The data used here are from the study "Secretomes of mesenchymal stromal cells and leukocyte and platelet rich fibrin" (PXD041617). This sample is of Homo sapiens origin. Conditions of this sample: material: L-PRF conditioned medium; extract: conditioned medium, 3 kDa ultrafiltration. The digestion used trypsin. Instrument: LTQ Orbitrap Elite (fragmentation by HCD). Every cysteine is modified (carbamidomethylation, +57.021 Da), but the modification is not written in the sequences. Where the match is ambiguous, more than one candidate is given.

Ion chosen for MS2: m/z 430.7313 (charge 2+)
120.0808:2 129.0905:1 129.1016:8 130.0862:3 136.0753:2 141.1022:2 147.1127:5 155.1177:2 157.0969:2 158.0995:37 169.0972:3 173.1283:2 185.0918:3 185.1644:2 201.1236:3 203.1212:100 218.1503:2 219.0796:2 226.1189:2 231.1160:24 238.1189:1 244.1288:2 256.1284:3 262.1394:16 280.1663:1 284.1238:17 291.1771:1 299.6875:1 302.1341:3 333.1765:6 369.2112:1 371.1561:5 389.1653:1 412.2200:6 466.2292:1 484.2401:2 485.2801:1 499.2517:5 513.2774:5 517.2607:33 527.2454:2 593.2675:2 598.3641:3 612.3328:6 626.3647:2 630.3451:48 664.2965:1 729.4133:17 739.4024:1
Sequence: MVLSPADK (confidence 0.99)
PTMs: none
Formula: C37H65N9O12S
Calculated mass: 859.4473 Da
Explained intensity: 80%
Bond coverage: 6 of 7
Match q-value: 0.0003
Organism: Homo sapiens
Precursor neutral mass: 859.448 Da
Stretches of unproven order: S4-P5
What each peak is: y1-H2O at 129.1016, y1-NH3 at 130.0862, int. PA-CO at 141.1022, y1 at 147.1127, int. SP-CO at 157.0969, int. PA at 169.0972, int. LS-CO at 173.1283, int. SP at 185.0918, int. LS at 201.1236, a2 at 203.1212, b2 at 231.1160, int. SPA-H2O at 238.1189, y2-H2O at 244.1288, int. SPA at 256.1284, y2 at 262.1394, int. PAD at 284.1238, y3 at 333.1765, int. LSPA at 369.2112, int. SPAD at 371.1561, y4-H2O at 412.2200, y5-H2O at 499.2517, y5 at 517.2607, y6-H2O at 612.3328, y6 at 630.3451, y7 at 729.4133